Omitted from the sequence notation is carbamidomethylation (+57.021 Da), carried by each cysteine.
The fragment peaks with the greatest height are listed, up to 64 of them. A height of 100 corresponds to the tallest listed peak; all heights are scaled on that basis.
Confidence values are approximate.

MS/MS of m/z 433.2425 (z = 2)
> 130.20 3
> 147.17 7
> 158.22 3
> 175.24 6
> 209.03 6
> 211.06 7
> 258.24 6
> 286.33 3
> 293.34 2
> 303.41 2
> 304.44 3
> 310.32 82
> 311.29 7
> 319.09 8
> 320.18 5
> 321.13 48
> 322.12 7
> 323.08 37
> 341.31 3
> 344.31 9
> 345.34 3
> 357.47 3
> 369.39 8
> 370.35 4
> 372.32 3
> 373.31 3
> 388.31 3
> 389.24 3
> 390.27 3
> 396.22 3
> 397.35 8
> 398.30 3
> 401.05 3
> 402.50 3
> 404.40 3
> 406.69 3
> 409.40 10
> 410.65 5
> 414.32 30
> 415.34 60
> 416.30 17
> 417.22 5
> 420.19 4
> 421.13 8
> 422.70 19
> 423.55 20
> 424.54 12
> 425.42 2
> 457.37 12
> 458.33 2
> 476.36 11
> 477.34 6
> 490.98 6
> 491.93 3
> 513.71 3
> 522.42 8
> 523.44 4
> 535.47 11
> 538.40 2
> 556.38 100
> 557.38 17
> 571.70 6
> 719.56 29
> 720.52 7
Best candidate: KSQLVYQ [leaning]
Neutral mass: 864.470 Da
Matched peaks:
> 130.20 3 <y1-NH3>
> 147.17 7 <y1>
> 158.22 3 <n/a>
> 175.24 6 <n/a>
> 209.03 6 <n/a>
> 211.06 7 <n/a>
> 258.24 6 <n/a>
> 286.33 3 <n/a>
> 293.34 2 <n/a>
> 303.41 2 <n/a>
> 304.44 3 <n/a>
> 310.32 82 <y2>
> 311.29 7 <n/a>
> 319.09 8 <n/a>
> 320.18 5 <n/a>
> 321.13 48 <n/a>
> 322.12 7 <n/a>
> 323.08 37 <n/a>
> 341.31 3 <n/a>
> 344.31 9 <b3>
> 345.34 3 <n/a>
> 357.47 3 <n/a>
> 369.39 8 <n/a>
> 370.35 4 <n/a>
> 372.32 3 <n/a>
> 373.31 3 <n/a>
> 388.31 3 <n/a>
> 389.24 3 <n/a>
> 390.27 3 <n/a>
> 396.22 3 <n/a>
> 397.35 8 <n/a>
> 398.30 3 <n/a>
> 401.05 3 <n/a>
> 402.50 3 <n/a>
> 404.40 3 <n/a>
> 406.69 3 <n/a>
> 409.40 10 <y3>
> 410.65 5 <n/a>
> 414.32 30 <n/a>
> 415.34 60 <n/a>
> 416.30 17 <n/a>
> 417.22 5 <n/a>
> 420.19 4 <n/a>
> 421.13 8 <n/a>
> 422.70 19 <n/a>
> 423.55 20 <n/a>
> 424.54 12 <n/a>
> 425.42 2 <n/a>
> 457.37 12 <b4>
> 458.33 2 <b4 isotope>
> 476.36 11 <n/a>
> 477.34 6 <n/a>
> 490.98 6 <n/a>
> 491.93 3 <n/a>
> 513.71 3 <n/a>
> 522.42 8 <y4>
> 523.44 4 <n/a>
> 535.47 11 <n/a>
> 538.40 2 <b5-H2O>
> 556.38 100 <b5>
> 557.38 17 <b5 isotope>
> 571.70 6 <n/a>
> 719.56 29 <b6>
> 720.52 7 <n/a>

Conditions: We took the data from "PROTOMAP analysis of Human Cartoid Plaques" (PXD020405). Species: Homo sapiens. Recorded for this sample: material: carotid atherosclerotic plaque tissue; clinical group: carotid atherosclerosis; method: SDS-PAGE in-gel tryptic digest, label-free LC-MS/MS; fraction: gel band 160701145910. The proteins underwent trypsin digestion. Fragmentation type: CID. Low-resolution MS/MS; allow 0.5 m/z on fragment masses.